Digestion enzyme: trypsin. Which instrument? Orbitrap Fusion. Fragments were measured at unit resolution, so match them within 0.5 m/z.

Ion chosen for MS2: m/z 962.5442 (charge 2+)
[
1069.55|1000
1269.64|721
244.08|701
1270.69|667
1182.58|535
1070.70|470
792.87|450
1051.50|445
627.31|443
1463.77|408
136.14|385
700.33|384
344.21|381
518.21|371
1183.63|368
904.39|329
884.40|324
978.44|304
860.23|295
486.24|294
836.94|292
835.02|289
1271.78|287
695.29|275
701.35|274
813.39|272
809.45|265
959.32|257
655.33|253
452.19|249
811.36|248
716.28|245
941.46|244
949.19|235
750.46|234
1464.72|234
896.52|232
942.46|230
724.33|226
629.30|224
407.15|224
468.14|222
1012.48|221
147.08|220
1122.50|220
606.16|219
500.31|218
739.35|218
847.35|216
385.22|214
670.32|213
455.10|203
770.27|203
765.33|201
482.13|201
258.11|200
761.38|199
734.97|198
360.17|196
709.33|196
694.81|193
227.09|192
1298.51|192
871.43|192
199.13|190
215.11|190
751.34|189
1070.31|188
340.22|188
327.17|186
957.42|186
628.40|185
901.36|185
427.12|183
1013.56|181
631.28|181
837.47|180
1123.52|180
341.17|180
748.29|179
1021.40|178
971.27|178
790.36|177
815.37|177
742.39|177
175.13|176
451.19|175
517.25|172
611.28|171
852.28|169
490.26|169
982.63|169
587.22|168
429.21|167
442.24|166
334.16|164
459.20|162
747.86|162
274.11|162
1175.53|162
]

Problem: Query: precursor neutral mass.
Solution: The neutral mass is 1923.074 Da, from (m/z − 1.00728) × 2.

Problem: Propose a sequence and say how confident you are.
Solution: LTFVGHSLGAQIAGLVGQR (0.99)

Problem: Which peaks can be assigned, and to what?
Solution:
175.13	y1
215.11	b2
334.16	a3
344.21	b3-H2O
360.17	y3
459.20	y4
490.26	a5
500.31	b5-H2O
518.21	b5
611.28	y6-H2O
627.31	a6
629.30	y6
655.33	b6
700.33	y7
724.33	b7-H2O
742.39	b7
813.39	y8
837.47	b8-H2O
941.46	y9
1012.48	y10
1013.56	y10 M+1
1069.55	y11
1182.58	y12
1183.63	y12 M+1
1269.64	y13
1270.69	y13 M+1
1463.77	y15
1464.72	y15 M+1

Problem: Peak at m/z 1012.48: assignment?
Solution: The ion y10 accounts for m/z 1012.48: the last 10 residues (AQIAGLVGQR), charge 1+.

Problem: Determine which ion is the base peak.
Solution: What appears at m/z 1069.55 is y11, namely the last 11 residues (GAQIAGLVGQR), charge 1+.

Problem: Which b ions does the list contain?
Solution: b2, b5, b6 and b7.